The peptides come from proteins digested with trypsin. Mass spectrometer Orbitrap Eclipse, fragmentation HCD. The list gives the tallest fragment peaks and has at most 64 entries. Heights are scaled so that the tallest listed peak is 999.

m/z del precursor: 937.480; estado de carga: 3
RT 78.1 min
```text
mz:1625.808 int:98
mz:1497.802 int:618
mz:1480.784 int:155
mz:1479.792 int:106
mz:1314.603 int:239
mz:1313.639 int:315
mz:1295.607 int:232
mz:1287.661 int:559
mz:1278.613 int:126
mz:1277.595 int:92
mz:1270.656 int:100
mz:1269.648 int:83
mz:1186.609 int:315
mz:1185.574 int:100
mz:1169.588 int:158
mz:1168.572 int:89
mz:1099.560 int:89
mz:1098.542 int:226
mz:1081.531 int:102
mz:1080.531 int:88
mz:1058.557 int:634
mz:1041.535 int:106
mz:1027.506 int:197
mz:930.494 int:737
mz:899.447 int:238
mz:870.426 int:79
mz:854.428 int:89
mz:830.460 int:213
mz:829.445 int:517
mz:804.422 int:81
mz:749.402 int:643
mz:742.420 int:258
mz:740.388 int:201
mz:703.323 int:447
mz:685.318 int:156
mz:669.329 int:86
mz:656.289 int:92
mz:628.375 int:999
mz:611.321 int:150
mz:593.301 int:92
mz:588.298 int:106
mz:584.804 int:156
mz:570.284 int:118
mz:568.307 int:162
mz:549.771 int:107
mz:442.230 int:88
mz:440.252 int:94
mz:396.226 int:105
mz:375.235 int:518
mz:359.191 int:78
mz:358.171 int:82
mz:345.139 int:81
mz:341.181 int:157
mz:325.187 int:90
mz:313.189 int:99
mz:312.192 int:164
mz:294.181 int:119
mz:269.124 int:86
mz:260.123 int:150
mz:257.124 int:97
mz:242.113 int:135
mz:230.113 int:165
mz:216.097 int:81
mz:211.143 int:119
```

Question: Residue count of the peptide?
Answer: Residue count: 27.

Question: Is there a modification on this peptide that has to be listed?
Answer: Negative.

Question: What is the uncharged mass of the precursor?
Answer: It is 2809.418 Da, since (m/z − 1.00728) × 3 gives that value.

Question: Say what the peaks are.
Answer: 211.143: internal PL, 216.097: internal SQ, 230.113: internal TQ, 242.113: b3-H2O, 257.124: internal QQ, 260.123: b3, 269.124: internal NPG, 294.181: internal PLT-H2O, 312.192: internal PLT, 325.187: internal PVQ, 341.181: b4-H2O, 345.139: internal TQD, 358.171: internal TQQ, 359.191: b4, 375.235: y3, 396.226: internal PVQA, 440.252: internal QPLT, 442.230: b5-H2O, 568.307: internal PLTQQ, 570.284: b6-H2O, 584.804: y11-H2O++, 588.298: b6, 628.375: y6, 685.318: b7-H2O, 703.323: b7, 742.420: y7, 749.402: y14++, 804.422: y15-H2O++, 829.445: y8, 899.447: b9, 930.494: y9, 1027.506: b10, 1041.535: y10-NH3, 1058.557: y10, 1080.531: b11-H2O, 1081.531: b11-H2O iso1, 1098.542: b11, 1169.588: y11-NH3, 1185.574: b12, 1186.609: y11, 1269.648: y12-H2O, 1270.656: y12-H2O iso1, 1287.661: y12, 1295.607: b13-H2O, 1313.639: b13, 1479.792: y14-H2O, 1480.784: y14-NH3, 1497.802: y14

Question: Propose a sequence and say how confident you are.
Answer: TGTVTQDPVQASQPLTQQTSNPGVSLR
Reliability: 0.99

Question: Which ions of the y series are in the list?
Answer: y3, y6, y7, y8, y9, y10, y11, y12 and y14.

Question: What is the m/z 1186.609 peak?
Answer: You are looking at y11 at m/z 1186.609, which corresponds to the last 11 residues (QQTSNPGVSLR), charge 1+.

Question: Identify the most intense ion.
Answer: Peak at m/z 628.375, assigned y6: the last 6 residues (PGVSLR), charge 1+.

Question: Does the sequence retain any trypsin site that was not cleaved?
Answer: No missed cleavages.